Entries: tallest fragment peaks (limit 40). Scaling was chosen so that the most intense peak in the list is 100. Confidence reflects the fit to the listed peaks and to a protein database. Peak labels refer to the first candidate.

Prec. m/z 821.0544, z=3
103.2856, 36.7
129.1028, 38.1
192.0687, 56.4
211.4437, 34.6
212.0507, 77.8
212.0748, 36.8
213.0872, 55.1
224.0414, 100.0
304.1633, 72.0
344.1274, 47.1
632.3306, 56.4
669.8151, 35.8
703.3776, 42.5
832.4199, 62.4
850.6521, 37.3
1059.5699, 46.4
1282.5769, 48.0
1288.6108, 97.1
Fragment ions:
* 344.1274 = PDM internal
* 632.3306 = y6
* 703.3776 = y7
* 832.4199 = y8
* 1288.6108 = y12
Candidates, best first:
- SSKEEAQQADVPDMLEAAESIGR (low)
Observed mass: 2460.141 Da

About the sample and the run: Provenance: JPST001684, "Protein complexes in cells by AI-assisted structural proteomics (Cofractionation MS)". Species: Bacillus subtilis subsp. subtilis str. 168. Conditions of this sample: strain: 168. Proteins were subjected to digestion with trypsin. Source instrument: Q Exactive.